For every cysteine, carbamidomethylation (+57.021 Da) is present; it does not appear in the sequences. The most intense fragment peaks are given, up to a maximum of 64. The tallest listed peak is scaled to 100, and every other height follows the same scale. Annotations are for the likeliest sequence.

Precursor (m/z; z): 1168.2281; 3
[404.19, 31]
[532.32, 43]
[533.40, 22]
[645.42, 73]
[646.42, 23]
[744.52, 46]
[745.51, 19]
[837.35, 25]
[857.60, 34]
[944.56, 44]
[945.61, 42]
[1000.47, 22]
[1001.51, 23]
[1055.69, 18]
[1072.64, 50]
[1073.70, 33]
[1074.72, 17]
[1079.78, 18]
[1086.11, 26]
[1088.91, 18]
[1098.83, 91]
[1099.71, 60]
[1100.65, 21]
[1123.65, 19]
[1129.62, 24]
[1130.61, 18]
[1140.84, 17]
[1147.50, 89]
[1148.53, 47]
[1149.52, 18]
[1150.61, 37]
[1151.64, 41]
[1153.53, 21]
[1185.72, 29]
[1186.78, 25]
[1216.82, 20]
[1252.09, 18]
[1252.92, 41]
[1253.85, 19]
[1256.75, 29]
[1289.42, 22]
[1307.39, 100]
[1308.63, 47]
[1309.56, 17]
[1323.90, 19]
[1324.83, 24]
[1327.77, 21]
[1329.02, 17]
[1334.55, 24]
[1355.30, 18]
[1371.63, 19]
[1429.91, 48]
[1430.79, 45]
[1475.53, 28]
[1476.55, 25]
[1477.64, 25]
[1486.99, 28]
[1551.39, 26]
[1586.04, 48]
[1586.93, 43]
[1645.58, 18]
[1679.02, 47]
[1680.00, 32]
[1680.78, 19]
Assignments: 404.19 (y3+); 532.32 (y4+); 645.42 (y5+); 744.52 (y6+); 857.60 (y7+); 944.56 (y8+); 1072.64 (y9+); 1185.72 (y10+); 1256.75 (y11+); 1327.77 (y12+); 1098.83 (y21++); 1252.09 (y23++); 837.35 (b7+); 1000.47 (b8+); 1147.50 (b9+); 1307.39 (b10+); 1475.53 (b12+); 1088.91 (b19++); 1323.90 (b24++); 1429.91 (b26++); 1586.04 (b29++); 1679.02 (b30++); 1055.69 (y9-NH3+); 1324.83 (y24-H2O++); 1150.61 (b21-H2O++); 646.42 (y5+ iso1); 745.51 (y6+ iso1); 1073.70 (y9+ iso1); 1148.53 (b9+ iso1); 1186.78 (y10+ iso1); 1476.55 (b12+ iso1)
Best match: YLSDETQYFCPAGLDASQEAALQSLVLQAWK (likely); YLSDETQYFCPGGLEASQEAALQSLVLQAWK (long shot)
Different peptides fit this precursor.

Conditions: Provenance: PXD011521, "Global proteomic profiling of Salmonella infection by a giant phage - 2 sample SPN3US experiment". The peptides come from proteins digested with trypsin. The measurements were made on LTQ Orbitrap Velos. Fragment tolerance: 0.5 m/z.